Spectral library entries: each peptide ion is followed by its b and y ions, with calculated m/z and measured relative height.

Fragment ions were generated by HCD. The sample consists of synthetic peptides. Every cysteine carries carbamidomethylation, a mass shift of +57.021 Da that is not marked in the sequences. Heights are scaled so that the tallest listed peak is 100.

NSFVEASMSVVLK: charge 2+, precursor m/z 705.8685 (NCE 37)
147.1128 20 y1
202.0822 41 b2
260.1969 24 y2
349.1506 100 b3
359.2653 29 y3
448.2191 7 b4
458.3337 14 y4
545.3657 19 y5
676.4062 11 y6
763.4382 22 y7
834.4753 30 y8
963.5179 47 y9
1062.5863 26 y10
1209.6548 3 y11

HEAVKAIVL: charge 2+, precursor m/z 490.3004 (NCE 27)
132.1019 7 y1
231.1703 38 y2
267.1088 37 b2
318.6768 5 b6²⁺
338.1459 7 b3
375.2189 50 b7²⁺
424.7531 100 b8²⁺
437.2143 21 b4
543.3865 4 y5
565.3093 17 b5
636.3464 21 b6
642.4549 5 y6
713.4920 25 y7
749.4304 43 b7
842.5346 18 y8
848.4988 8 b8

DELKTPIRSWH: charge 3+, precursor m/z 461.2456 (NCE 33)
156.0768 100 y1
245.0768 74 b2
342.1561 2 y2
358.1609 3 b3
398.2166 59 y6²⁺
399.2238 4 b7²⁺
429.1881 3 y3
448.7405 70 y7²⁺
477.2744 2 b8²⁺
486.2558 1 b4
512.7880 34 y8²⁺
520.7904 2 b9²⁺
569.3300 21 y9²⁺
585.2892 4 y4
587.3035 2 b5
613.8300 2 b10²⁺
698.3733 4 y5
795.4260 49 y6
797.4404 3 b7
896.4737 20 y7

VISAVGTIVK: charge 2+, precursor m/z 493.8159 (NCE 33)
147.1128 4 y1
213.1598 20 b2
246.1812 5 y2
300.1918 3 b3
359.2653 5 y3
371.2289 5 b4
460.3130 3 y4
470.2973 1 b5
517.3344 15 y5
616.4028 12 y6
628.3665 2 b7
687.4399 10 y7
774.4720 100 y8
887.5560 7 y9

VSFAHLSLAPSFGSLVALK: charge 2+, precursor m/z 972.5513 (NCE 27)
147.1128 7 y1
260.1969 8 y2
331.2340 11 y3
430.3024 6 y4
542.2722 41 b5
655.3562 60 b6
742.3882 23 b7
757.9037 8 b15²⁺
770.4483 53 y15²⁺
807.4379 15 b16²⁺
855.4723 27 b8
879.5011 8 y17²⁺
926.5094 73 b9
1018.5931 100 y10
1089.6302 58 y11
1202.7144 10 y12
1289.7463 75 y13
1402.8304 28 y14

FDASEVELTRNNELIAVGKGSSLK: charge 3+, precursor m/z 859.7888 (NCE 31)
263.1026 72 b2
334.1397 29 b3
421.1718 10 b4
550.2144 15 b5
649.2828 7 b6
793.4547 26 y15²⁺
843.9785 82 y16²⁺
900.5205 75 y17²⁺
965.0418 100 y18²⁺
1014.5760 72 y19²⁺
1079.0973 26 y20²⁺
1122.6133 23 y21²⁺
1158.1318 14 y22²⁺

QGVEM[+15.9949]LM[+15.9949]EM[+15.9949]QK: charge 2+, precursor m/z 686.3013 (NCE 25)
147.1128 29 y1
186.0873 24 b2
275.1714 24 y2
285.1557 57 b3
414.1983 14 b4
422.2068 43 y3
479.7057 29 y7²⁺
551.2494 71 y4
593.7612 19 y9²⁺
674.3178 10 b6
698.2848 100 y5
811.3688 81 y6
821.3532 10 b7
958.4042 67 y7
1087.4468 67 y8
1097.4312 10 b9
1186.5153 10 y9
1243.5367 10 y10

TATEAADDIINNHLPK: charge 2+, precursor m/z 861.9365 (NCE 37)
147.1128 18 y1
173.0921 100 b2
244.1656 89 y2
274.1397 33 b3
357.2496 16 y3
403.1823 13 b4
474.2195 9 b5
474.7849 1 y8²⁺
494.3085 14 y4
532.2984 1 y9²⁺
545.2566 3 b6
589.8118 2 y10²⁺
608.3515 8 y5
625.3304 2 y11²⁺
660.2835 2 b7
660.8489 2 y12²⁺
722.3944 22 y6
835.4785 23 y7
888.3945 2 b9
948.5625 12 y8
1063.5895 13 y9
1178.6165 18 y10
1249.6536 17 y11
1320.6907 12 y12
1366.6233 3 b13
1449.7333 2 y13
1550.7809 3 y14

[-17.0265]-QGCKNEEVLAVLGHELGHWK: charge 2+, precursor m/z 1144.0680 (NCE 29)
147.1128 5 y1
329.0914 17 b3
333.1921 42 y2
457.1864 20 b4
470.2510 26 y3
527.2725 46 y4
571.2293 35 b5
640.3566 42 y5
700.2719 36 b6
769.3992 29 y6
829.3145 31 b7
906.4581 29 y7
915.9785 5 y16²⁺
928.3829 39 b8
963.4796 99 y8
977.9756 30 b18²⁺
980.0260 6 y17²⁺
1041.4669 33 b9
1071.0153 26 b19²⁺
1076.5636 100 y9
1112.5040 36 b10
1175.6320 68 y10
1211.5725 27 b11
1246.6691 80 y11
1324.6566 14 b12
1359.7532 67 y12
1381.6780 6 b13
1458.8217 34 y13
1518.7369 10 b14
1587.8641 18 y14
1647.7795 11 b15
1716.9067 12 y15
1760.8636 6 b16
1817.8850 7 b17
1830.9497 8 y16

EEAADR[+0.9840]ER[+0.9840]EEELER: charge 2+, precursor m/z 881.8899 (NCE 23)
175.1190 65 y1
259.0925 17 b2
304.1616 80 y2
330.1296 29 b3
401.1667 18 b4
417.2456 35 y3
516.1936 23 b5
546.2882 21 y4
675.3308 71 y5
681.8102 34 y10²⁺
717.3288 23 y11²⁺
752.8474 80 y12²⁺
804.3734 100 y6
961.4585 69 y7
1090.5011 40 y8
1247.5862 27 y9

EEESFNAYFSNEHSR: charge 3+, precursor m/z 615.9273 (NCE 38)
175.1190 15 y1
259.0925 14 b2
262.1510 22 y2
365.1674 14 y6²⁺
399.2099 37 y3
438.7016 16 y7²⁺
475.1671 2 b4
520.2332 10 y8²⁺
528.2525 18 y4
642.2954 27 y5
729.3275 100 y6
876.3959 95 y7
1039.4592 45 y8
1110.4963 16 y9
1224.5392 9 y10

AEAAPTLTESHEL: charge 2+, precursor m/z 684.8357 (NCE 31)
132.1019 2 y1
201.0870 44 b2
272.1241 99 b3
343.1612 23 b4
398.2034 10 y3
440.2140 2 b5
485.2354 12 y4
513.7587 54 y9²⁺
549.2773 5 y10²⁺
614.2780 8 y5
619.2884 1 b12²⁺
654.3457 2 b7
715.3257 18 y6
828.4098 10 y7
929.4575 13 y8
1026.5103 100 y9
1097.5474 12 y10
1168.5845 9 y11

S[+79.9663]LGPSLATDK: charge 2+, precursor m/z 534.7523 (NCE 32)
147.1128 19 y1
262.1397 6 y2
281.0897 9 b2
338.1112 6 b3
363.1874 11 y3
366.2003 54 y7²⁺
394.7111 8 y8²⁺
434.2245 16 y4
547.3086 12 y5
634.3406 21 y6
731.3934 100 y7
788.4149 55 y8
901.4989 4 y9